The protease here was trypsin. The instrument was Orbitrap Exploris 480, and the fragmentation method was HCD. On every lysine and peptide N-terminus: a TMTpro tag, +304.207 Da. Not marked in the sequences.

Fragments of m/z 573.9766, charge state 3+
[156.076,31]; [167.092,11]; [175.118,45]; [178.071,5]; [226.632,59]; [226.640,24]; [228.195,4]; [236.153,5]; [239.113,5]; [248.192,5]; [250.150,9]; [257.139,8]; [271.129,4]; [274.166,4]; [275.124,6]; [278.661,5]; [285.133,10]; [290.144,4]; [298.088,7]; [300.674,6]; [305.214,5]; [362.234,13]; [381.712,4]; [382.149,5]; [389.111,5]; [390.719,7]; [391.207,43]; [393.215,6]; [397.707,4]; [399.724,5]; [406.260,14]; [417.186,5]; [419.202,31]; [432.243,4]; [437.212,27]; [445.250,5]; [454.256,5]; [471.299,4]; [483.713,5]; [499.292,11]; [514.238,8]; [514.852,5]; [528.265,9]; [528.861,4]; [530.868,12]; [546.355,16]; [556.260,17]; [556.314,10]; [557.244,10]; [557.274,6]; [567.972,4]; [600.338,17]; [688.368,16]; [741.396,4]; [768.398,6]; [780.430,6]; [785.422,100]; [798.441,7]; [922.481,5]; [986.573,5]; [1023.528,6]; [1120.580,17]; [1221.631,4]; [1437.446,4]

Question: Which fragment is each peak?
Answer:
175.118: y1
250.150: b2 2+
257.139: y4-NH3 2+
300.674: b3 2+
305.214: whole tag
362.234: b1
390.719: b5-H2O 2+
393.215: y7 2+
399.724: b5 2+
437.212: internal-HTPT
471.299: a2
499.292: b2
567.972: p-H2O 3+
600.338: b3
688.368: y6
768.398: y7-NH3
780.430: b5-H2O
785.422: y7
798.441: b5
922.481: y8
1023.528: y9
1120.580: y10
1221.631: y11

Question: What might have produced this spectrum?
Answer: GHTPTHPGTLNQR (prob. 0.99)

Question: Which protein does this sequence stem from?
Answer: Basement membrane-specific heparan sulfate proteoglycan core protein (Hspg2, Q05793), residues 648 to 660.

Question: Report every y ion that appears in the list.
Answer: y1, y6, y7, y8, y9, y10 and y11.

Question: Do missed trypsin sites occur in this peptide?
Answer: None were missed.

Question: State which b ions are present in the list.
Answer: b1, b2, b3 and b5.